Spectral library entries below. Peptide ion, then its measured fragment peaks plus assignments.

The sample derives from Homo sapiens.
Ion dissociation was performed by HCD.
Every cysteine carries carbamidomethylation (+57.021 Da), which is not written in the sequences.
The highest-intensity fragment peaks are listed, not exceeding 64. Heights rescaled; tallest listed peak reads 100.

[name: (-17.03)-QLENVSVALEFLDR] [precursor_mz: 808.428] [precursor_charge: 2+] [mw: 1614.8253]
#m/e,height,Ion
102.055,16,imm. E
110.072,7,
120.081,20,imm. F
129.102,5,
136.076,7,
143.118,10,int VA-28
147.113,4,
157.134,3,int AL-28
158.092,4,y1-17
169.097,5,int VS-18
171.113,5,int VA
175.119,50,y1
181.061,4,
185.093,3,
185.128,10,int AL
186.124,9,int NV-28
187.108,5,int VS
197.128,26,a2
199.071,5,
201.123,8,int LD-28
214.118,5,int NV
215.139,4,int LE-28
216.098,4,int EN-28
225.123,32,b2
226.082,20,int EN-18
227.066,4,
229.117,4,int LD
233.165,4,
243.133,6,int LE
244.093,31,int EN
258.145,7,int SVA
273.120,6,y2-17
280.129,13,
283.140,6,
290.146,7,y2
298.140,6,
314.172,5,int ALE
326.171,7,a3
354.166,24,b3
377.145,4,
395.154,4,
403.231,7,y3
405.177,8,
423.188,13,
440.213,11,a4
441.205,4,
468.208,29,b4
522.256,13,
533.272,5,y4-17
539.282,9,a5
542.298,5,
550.299,27,y4
567.277,44,b5
619.270,11,
636.300,7,b6-18
637.286,9,b6-17
654.307,4,b6
661.332,4,y5-18
679.340,17,y5
792.424,22,y6
863.461,62,y7
962.530,24,y8
1049.563,100,y9
1148.630,9,y10
$$$$
How sure: 99%